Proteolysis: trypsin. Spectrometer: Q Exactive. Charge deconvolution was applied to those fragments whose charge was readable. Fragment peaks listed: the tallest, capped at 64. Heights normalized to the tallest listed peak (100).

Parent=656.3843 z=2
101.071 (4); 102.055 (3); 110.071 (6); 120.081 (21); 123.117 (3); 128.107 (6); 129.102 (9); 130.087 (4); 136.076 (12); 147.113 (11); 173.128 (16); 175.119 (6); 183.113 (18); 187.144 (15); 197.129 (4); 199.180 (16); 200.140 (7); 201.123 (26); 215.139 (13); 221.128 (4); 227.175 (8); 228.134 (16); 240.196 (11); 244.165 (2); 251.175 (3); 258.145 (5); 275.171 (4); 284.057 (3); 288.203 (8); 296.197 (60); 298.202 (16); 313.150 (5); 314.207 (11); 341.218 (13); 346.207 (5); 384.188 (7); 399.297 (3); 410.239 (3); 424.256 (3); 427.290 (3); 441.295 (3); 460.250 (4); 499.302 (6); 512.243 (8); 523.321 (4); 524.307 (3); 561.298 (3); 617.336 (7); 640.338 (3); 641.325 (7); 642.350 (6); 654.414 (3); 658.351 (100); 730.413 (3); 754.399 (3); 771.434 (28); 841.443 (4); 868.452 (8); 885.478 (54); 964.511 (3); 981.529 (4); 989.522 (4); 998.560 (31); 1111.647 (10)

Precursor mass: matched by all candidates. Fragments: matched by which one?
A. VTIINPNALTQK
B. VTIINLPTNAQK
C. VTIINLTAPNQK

Final answer: B, VTIINLPTNAQK. b and y ions matched: 9 for A, 14 for B and 11 for C.

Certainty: 0.99
Fragment assignments: 101.071 [imm. Q], 129.102 [y1-H2O+], 130.087 [y1-NH3+], 147.113 [y1+], 173.128 [a2+], 183.113 [b2-H2O+], 187.144 [internal TI-CO], 197.129 [internal TI-H2O], 199.180 [internal II-CO], 200.140 [internal IN-CO], 201.123 [b2+], 215.139 [internal TI], 227.175 [internal II], 228.134 [internal IN], 258.145 [y2-NH3+], 275.171 [y2+], 296.197 [b3-H2O+], 313.150 [internal PTN], 314.207 [b3+], 341.218 [internal IIN], 346.207 [y3+], 384.188 [internal PTNA], 399.297 [a4+], 427.290 [b4+], 460.250 [y4+], 512.243 [internal PTNAQ], 523.321 [b5-H2O+], 524.307 [b5-NH3+], 561.298 [y5+], 640.338 [y6-H2O+], 641.325 [y6-NH3+], 654.414 [b6+], 658.351 [y6+], 754.399 [y7-NH3+], 771.434 [y7+], 868.452 [y8-NH3+], 885.478 [y8+], 981.529 [y9-NH3+], 998.560 [y9+], 1111.647 [y10+]